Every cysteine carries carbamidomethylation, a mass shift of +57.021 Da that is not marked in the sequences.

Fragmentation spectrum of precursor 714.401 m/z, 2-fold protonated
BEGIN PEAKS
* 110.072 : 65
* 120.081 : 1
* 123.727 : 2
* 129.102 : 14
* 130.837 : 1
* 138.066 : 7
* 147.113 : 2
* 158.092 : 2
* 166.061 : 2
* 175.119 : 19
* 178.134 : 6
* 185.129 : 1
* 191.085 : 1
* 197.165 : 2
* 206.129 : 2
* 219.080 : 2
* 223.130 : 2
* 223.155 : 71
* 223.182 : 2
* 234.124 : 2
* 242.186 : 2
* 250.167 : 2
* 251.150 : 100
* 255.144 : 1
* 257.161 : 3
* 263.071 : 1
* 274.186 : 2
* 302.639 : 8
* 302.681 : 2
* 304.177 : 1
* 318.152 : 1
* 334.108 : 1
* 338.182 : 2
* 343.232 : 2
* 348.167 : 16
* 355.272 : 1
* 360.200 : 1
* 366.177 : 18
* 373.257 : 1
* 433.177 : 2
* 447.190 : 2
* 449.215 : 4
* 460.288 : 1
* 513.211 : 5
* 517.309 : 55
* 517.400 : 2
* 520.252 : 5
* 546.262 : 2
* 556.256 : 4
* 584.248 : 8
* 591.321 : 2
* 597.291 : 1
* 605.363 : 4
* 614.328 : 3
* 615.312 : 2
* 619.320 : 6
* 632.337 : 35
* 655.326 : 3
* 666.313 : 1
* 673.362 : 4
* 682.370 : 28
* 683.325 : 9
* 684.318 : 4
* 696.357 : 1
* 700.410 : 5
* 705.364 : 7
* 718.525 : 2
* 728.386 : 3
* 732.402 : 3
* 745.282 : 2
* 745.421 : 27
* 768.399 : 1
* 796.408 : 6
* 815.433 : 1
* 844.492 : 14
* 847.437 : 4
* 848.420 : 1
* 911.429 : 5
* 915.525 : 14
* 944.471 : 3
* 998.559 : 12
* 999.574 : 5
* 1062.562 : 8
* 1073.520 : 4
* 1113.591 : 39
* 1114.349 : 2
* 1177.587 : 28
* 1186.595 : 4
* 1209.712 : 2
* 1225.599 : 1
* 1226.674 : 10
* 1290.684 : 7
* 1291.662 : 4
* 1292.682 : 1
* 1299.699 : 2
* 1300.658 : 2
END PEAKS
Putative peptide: KLLEEDGALVNAR
Conf.: highly likely
Not ruled out: none
Mods: none
Chemical formula: C61H106N18O21
Explained intensity: 6%
Bonds covered: 8 of 12
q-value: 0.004
Species: Brachypodium distachyon
Neutral mass: 1426.787 Da
Residues the ladder does not order: G7-V10, N11-A12
Labelled peaks: [(158.092, "y1-NH3"), (175.119, "y1"), (242.186, "b2"), (355.272, "b3"), (360.200, "y3"), (700.410, "y7"), (728.386, "b6"), (815.433, "y8"), (944.471, "y9"), (1073.520, "y10"), (1186.595, "y11"), (1299.699, "y12")]
Probably co-isolated: HLDM(ox)AVLDGSVVR (2+), giving b2 251.150, y2 274.186, b3 366.177, y3 373.257, y4 460.288, b4 513.211, y5 517.309, b5 584.248, y6 632.337, y7 745.421, y8 844.492, b8 911.429, y9 915.525, y10 1062.562, y11 1177.587

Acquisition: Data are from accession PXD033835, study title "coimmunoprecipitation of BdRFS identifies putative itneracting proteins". Sample: Brachypodium distachyon. The study looks for proteins that interact with the Brachypodium distachyon Regulator of Stress and Flowering protein (BdRFS) in healthy leaf tissue. An N-terminally His-SUMO-tagged BdRFS, truncated by its first 45 residues to make it soluble, was used as bait for co-immunoprecipitation, and the eluted proteins were identified by LC-MS/MS. Sample details: material: leaf; health: healthy; extract: co-immunoprecipitation eluate, in-gel trypsin digest. Protein digestion was performed with trypsin. The spectra come from Q Exactive HF, and fragmentation was by HCD.